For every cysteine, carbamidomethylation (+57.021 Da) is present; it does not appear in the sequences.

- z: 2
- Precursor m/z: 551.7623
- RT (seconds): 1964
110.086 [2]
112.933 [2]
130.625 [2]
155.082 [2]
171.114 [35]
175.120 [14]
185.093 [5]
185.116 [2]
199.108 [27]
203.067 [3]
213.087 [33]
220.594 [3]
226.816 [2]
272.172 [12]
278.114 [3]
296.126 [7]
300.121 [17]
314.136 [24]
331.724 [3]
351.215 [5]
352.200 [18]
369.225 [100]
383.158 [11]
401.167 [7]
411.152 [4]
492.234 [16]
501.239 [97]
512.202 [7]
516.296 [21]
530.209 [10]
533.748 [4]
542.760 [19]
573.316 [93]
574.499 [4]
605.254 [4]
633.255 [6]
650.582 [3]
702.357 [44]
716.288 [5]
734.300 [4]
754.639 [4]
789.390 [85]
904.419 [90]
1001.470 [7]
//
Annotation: 369.23 [y3]; 501.24 [y9++]; 573.32 [y5]; 904.42 [y8]; 789.39 [y7]; 702.36 [y6]; 171.11 [a2]; 213.09 [int PD]; 199.11 [b2]; 314.14 [b3]; 516.30 [y4]; 542.76 [precursor-H2O++]; 352.20 [y3-NH3]; 300.12 [int PDS]; 492.23 [y9-H2O++]; 175.12 [y1]; 272.17 [y2]; 383.16 [b4-H2O]; 530.21 [b5]; 1001.47 [y9]; 401.17 [b4]; 296.13 [b3-H2O]; 512.20 [b5-H2O]; 633.26 [int PDSEGF]; 185.09 [int PD-CO]; 351.22 [y3-H2O]; 716.29 [b7-H2O]; 734.30 [b7]; 203.07 [int DS]
Matches:
- TPDSEGFPPR, probability 0.99
Modified residues: none; Formula: C48H71N13O17; Theoretical neutral mass: 1101.5091 Da; Matched intensity: 95%; Source protein: Amphoterin-induced protein 3 (AMIGO3, Q86WK7); Taxon: Homo sapiens; Measured neutral mass: 1101.510 Da; Stretches of unproven order: none

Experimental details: Taxonomy: Homo sapiens. Fragmentation | HCD.